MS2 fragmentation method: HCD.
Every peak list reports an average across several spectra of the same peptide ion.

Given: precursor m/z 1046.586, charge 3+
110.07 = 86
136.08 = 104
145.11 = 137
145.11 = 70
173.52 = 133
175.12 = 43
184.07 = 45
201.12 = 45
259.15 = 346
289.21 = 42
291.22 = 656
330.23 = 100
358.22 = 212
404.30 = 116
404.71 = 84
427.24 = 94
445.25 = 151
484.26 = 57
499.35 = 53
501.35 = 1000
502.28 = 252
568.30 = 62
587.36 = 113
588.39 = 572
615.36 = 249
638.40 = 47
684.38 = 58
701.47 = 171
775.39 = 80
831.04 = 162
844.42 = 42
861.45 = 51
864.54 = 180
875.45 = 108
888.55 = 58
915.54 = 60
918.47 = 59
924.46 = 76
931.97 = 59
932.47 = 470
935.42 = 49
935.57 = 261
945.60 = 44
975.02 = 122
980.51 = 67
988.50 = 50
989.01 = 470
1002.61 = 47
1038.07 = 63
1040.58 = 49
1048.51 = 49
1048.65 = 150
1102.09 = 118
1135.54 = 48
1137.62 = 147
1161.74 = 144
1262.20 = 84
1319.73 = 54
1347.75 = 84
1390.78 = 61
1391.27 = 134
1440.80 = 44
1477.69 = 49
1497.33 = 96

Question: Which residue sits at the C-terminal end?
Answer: Lysine, symbol K.

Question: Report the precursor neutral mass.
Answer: First m/z − 1.00728, then × 3: 3136.736 Da.

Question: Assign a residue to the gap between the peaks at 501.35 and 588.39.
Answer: The spacing comes out at 87.04. That corresponds to serine (S), residue mass 87.03.

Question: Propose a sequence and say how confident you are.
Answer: [iTRAQ4plex]-NVSGLC[Carbamidomethyl]C[Carbamidomethyl]LSNIDK[iTRAQ4plex]NIIIAYLSPIK[iTRAQ4plex]
Probability: 99%
Not ruled out: none in contention

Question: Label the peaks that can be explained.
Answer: y3 at 501.35, y1 at 291.22, y4 at 588.39, b14^2 at 932.47, b15^2 at 989.01, b1 at 259.15, y7 at 935.57, b4 at 502.28, b5 at 615.36, b2 at 358.22, y6 at 864.54, y5 at 701.47, y12^2 at 831.04, b3 at 445.25, y8 at 1048.65, b18^2 at 1137.62, y9 at 1161.74, intact tag at 145.11, y22^2 13C at 1391.27, y2 at 404.30, a5 at 587.36, b13^2 at 875.45, imm. Y at 136.08, a2 at 330.23, b3-H2O at 427.24, y19^2 at 1262.20, b6 at 775.39, b15-NH3^2 at 980.51, y22^2 at 1390.78, y13^2 at 888.55, b4-H2O at 484.26, prec-H2O^3 at 1040.58, b7 at 935.42, b8 at 1048.51, b12 at 1477.69, b9 at 1135.54, internal-LS at 201.12

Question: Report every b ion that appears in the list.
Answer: b1, b2, b3, b4, b5, b6, b7, b8, b9, b12, b13, b14, b15 and b18.